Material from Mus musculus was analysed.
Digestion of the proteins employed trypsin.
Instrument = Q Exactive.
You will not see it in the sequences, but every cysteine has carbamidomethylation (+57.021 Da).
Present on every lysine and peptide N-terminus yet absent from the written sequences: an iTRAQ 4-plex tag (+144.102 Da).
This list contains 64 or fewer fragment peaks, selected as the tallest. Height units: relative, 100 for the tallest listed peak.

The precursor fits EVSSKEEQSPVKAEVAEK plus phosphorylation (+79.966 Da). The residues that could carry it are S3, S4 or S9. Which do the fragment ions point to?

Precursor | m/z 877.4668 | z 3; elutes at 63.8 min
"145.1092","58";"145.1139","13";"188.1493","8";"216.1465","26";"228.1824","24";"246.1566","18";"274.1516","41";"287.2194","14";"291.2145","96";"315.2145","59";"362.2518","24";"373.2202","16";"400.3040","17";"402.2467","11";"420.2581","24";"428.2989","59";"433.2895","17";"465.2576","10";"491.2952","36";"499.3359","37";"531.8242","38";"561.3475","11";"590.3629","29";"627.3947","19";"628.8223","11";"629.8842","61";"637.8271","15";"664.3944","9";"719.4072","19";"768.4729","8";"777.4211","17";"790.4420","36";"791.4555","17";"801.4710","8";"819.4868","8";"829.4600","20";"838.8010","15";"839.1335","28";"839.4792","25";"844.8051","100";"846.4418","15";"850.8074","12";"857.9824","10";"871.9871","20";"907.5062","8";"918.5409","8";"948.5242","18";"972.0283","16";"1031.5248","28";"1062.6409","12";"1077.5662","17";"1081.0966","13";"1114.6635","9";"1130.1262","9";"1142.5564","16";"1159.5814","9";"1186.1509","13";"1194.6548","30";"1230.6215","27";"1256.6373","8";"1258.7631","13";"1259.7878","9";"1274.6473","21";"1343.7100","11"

Localization to S9 is in line with b5 at 819.4868 and b6 at 948.5242; localization to S4 is not. The signal assigned to b5 at 819.4868, b6 at 948.5242 and b7 at 1077.5662 is compatible with S9 and not with S3. The modification lies on S9, hence EVSSKEEQS(ph)PVKAEVAEK.

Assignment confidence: almost certain, 99%
Peak assignments:
mz,ion
844.8051,prec-H3PO4 3+
291.2145,y1
629.8842,y9 2+
145.1092,intact tag
274.1516,b1
531.8242,y7 2+
790.4420,y6
491.2952,y3
590.3629,y4
420.2581,y2
1274.6473,b9-H3PO4
871.9871,b12-H3PO4 2+
719.4072,y5
948.5242,b6
246.1566,a1
1077.5662,b7
972.0283,b14-H3PO4 2+
373.2202,b2
637.8271,b9-H3PO4 2+
1258.7631,y9
1062.6409,y7
402.2467,y2-H2O
664.3944,y10-H3PO4 2+
1130.1262,y17-H3PO4 2+
768.4729,int(PVKAEV)
819.4868,b5
907.5062,b13-H3PO4 2+
801.4710,b5-H2O